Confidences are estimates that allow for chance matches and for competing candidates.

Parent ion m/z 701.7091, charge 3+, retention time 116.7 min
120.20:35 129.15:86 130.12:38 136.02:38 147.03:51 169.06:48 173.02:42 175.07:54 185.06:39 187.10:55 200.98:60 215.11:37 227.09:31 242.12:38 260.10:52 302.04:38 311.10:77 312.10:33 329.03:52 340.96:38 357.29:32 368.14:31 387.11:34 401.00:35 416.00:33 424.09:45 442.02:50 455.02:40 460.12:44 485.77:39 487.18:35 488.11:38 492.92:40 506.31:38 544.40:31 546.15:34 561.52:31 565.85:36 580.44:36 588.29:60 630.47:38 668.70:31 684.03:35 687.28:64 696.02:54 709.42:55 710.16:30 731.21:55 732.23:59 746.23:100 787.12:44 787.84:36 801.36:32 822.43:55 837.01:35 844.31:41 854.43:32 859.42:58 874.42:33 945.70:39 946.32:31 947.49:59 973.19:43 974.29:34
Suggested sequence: M(ox)RLEGQLEALSLEASQALK
Estimated confidence: near certain
Modifications: oxidation on M1
Precursor mass error: +0.6 ppm
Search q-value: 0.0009
Protein's organism: Homo sapiens
Residues the ladder does not order: M1-Q6, A9-L10, E13-A17
Matched peaks:
746.23 y7
687.28 y13++
859.42 y8
731.21 b6
260.10 y2
147.03 y1
844.31 b7
242.12 y2-H2O
630.47 y12++
565.85 y11++
487.18 b8++
546.15 b4 or y5
946.32 y9

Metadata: The analysed material came from Homo sapiens. The sample: run type: fraction series; material: subcutaneous adipose tissue; fraction: gel slice 1. Cleavage enzyme: trypsin. Instrument = Orbitrap Fusion Lumos. Fragment masses are of low resolution, good to about 0.5 m/z.